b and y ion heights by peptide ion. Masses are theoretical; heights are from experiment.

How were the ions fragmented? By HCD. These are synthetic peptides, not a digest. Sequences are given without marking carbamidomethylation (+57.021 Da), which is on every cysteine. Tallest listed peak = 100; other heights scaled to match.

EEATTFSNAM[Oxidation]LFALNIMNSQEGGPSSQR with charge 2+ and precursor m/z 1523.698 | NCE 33
175.119 (26) [y1] 259.092 (13) [b2] 303.178 (13) [y2] 330.130 (8) [b3] 390.210 (20) [y3]
574.294 (36) [y5] 631.316 (36) [y6] 679.293 (8) [b6] 688.337 (100) [y7] 817.380 (41) [y8]
945.438 (23) [y9] 951.405 (14) [b9] 1032.470 (54) [y10] 1098.441 (7) [b10] 1146.513 (72) [y11]
1277.554 (82) [y12] 1390.638 (41) [y13] 1504.681 (78) [y14] 1617.765 (58) [y15] 1688.802 (54) [y16]
1835.870 (40) [y17] 1948.955 (12) [y18]

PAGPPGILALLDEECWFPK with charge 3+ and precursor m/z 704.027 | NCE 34
147.113 (15) [y1] 169.097 (2) [b2] 226.119 (3) [b3] 244.166 (71) [y2] 323.171 (5) [b4]
391.234 (36) [y3] 420.224 (1) [b5] 477.246 (39) [b6] 577.313 (8) [y4] 590.330 (100) [b7]
703.414 (41) [b8] 737.344 (13) [y5] 774.451 (62) [b9] 866.387 (11) [y6] 887.535 (26) [b10]
995.429 (13) [y7] 1000.619 (4) [b11] 1110.456 (38) [y8] 1115.646 (4) [b12] 1223.540 (19) [y9]
1244.688 (2) [b13] 1336.624 (6) [y10] 1407.661 (2) [y11]

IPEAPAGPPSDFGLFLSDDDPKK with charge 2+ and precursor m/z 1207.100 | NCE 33
147.113 (8) [y1] 211.144 (19) [b2] 275.208 (10) [y2] 340.187 (28) [b3] 372.261 (100) [y3]
411.224 (33) [b4] 487.287 (8) [y4] 508.277 (3) [b5] 579.314 (8) [b6] 602.314 (10) [y5]
636.335 (11) [b7] 717.341 (6) [y6] 733.388 (2) [b8] 804.373 (23) [y7] 840.909 (2) [y15^2]
889.436 (33) [y16^2] 917.457 (13) [y8] 917.473 (13) [b10] 917.947 (8) [y17^2] 953.465 (2) [y18^2]
1001.991 (23) [y19^2] 1032.500 (4) [b11] 1037.510 (8) [y20^2] 1064.526 (18) [y9] 1150.558 (6) [y22^2]
1177.610 (6) [y10] 1179.568 (1) [b12] 1234.631 (15) [y11] 1236.589 (4) [b13] 1349.674 (2) [b14]
1381.700 (20) [y12] 1496.727 (5) [y13] 1496.742 (5) [b15] 1583.759 (6) [y14] 1680.812 (14) [y15]
1777.864 (18) [y16] 1834.886 (10) [y17] 1905.923 (4) [y18]

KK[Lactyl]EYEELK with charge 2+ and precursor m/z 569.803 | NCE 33
147.113 (41) [y1] 260.197 (40) [y2] 389.239 (8) [y3] 505.756 (1) [y7^2] 518.282 (19) [y4]
621.324 (9) [b4] 750.367 (10) [b5] 879.409 (28) [b6] 992.494 (10) [b7] 1010.504 (100) [y7]

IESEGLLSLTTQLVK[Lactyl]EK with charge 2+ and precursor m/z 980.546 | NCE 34
147.113 (14) [y1] 243.134 (33) [b2] 276.155 (13) [y2] 330.166 (26) [b3] 476.271 (76) [y3]
516.230 (16) [b5] 575.340 (34) [y4] 629.314 (13) [b6] 688.424 (21) [y5] 742.398 (6) [b7]
816.483 (12) [y6] 917.530 (23) [y7] 1018.578 (55) [y8] 1131.662 (39) [y9] 1218.694 (100) [y10]
1331.778 (54) [y11] 1444.862 (6) [y12] 1501.884 (17) [y13] 1717.958 (6) [y15]

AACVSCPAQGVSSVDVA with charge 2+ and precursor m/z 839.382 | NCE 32
143.081 (13) [b2] 189.123 (33) [y2] 303.112 (100) [b3] 304.150 (13) [y3] 402.181 (48) [b4]
489.213 (47) [b5] 649.243 (35) [b6] 817.333 (20) [b8] 861.431 (16) [y9] 945.392 (31) [b9]
1002.413 (23) [b10] 1029.521 (10) [y11] 1101.482 (30) [b11] 1188.514 (5) [b12] 1275.546 (2) [b13]

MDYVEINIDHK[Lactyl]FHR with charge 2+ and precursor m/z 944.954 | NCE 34
175.119 (92) [y1] 247.075 (66) [b2] 312.178 (20) [y2] 410.138 (95) [b3] 459.246 (22) [y3]
509.206 (14) [b4] 569.791 (8) [y8^2] 626.333 (10) [y9^2] 638.249 (16) [b5] 659.362 (16) [y4]
690.855 (11) [y10^2] 740.389 (14) [y11^2] 796.421 (100) [y5] 821.920 (10) [y12^2] 911.448 (52) [y6]
1024.532 (23) [y7] 1138.575 (75) [y8] 1251.659 (46) [y9] 1380.702 (52) [y10] 1430.662 (9) [b11]
1479.770 (10) [y11]

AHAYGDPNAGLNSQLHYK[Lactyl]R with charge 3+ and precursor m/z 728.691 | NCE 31
175.119 (98) [y1] 209.103 (100) [b2] 280.140 (39) [b3] 338.182 (4) [y4^2] 356.656 (2) [b7^2]
375.235 (9) [y2] 394.724 (1) [y5^2] 413.678 (4) [b8^2] 449.196 (1) [b9^2] 458.754 (2) [y6^2]
477.707 (6) [b10^2] 500.225 (4) [b5] 534.249 (6) [b11^2] 538.298 (20) [y3] 559.291 (9) [y8^2]
615.252 (19) [b6] 644.344 (1) [y10^2] 675.357 (20) [y4] 679.862 (8) [y11^2] 785.410 (56) [y13^2]
788.441 (15) [y5] 826.348 (14) [b8] 842.924 (5) [y14^2] 871.434 (6) [y15^2] 916.500 (7) [y6]
952.966 (11) [y16^2] 954.406 (7) [b10] 988.485 (10) [y17^2] 1003.532 (16) [y7] 1005.477 (3) [b18^2]
1117.575 (18) [y8] 1230.659 (5) [y9] 1287.680 (10) [y10] 1358.718 (2) [y11] 1741.862 (1) [y15]

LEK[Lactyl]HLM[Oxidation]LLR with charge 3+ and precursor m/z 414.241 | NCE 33
175.119 (100) [y1] 243.134 (11) [b2] 288.203 (36) [y2] 290.658 (6) [b4^2] 347.200 (4) [b5^2]
399.736 (70) [y6^2] 401.287 (59) [y3] 443.250 (9) [b3] 499.794 (24) [y7^2] 548.323 (52) [y4]
564.316 (10) [y8^2] 580.309 (13) [b4] 661.407 (63) [y5] 798.465 (37) [y6] 840.428 (4) [b6]

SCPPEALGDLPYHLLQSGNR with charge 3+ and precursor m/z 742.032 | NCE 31
175.119 (83) [y1] 248.070 (56) [b2] 433.215 (28) [y4] 442.175 (8) [b4] 462.754 (18) [y8^2]
544.286 (13) [y9^2] 561.274 (55) [y5] 592.812 (17) [y10^2] 649.354 (50) [y11^2] 674.358 (36) [y6]
735.378 (16) [y13^2] 787.442 (52) [y7] 812.361 (4) [b8] 827.439 (20) [y15^2] 891.960 (7) [y16^2]
924.501 (14) [y8] 940.487 (59) [y17^2] 989.013 (100) [y18^2] 1184.617 (41) [y10] 1297.701 (25) [y11]

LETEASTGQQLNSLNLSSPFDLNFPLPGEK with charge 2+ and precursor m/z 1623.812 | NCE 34
243.134 (8) [b2] 333.177 (10) [y3] 430.230 (100) [y4] 543.314 (3) [y5] 640.366 (51) [y6]
787.435 (15) [y7] 901.478 (7) [y8] 1014.562 (15) [y9] 1045.480 (5) [b10] 1129.589 (5) [y10]
1373.710 (21) [y12] 1460.742 (6) [y13] 1547.774 (9) [y14] 1660.858 (3) [y15]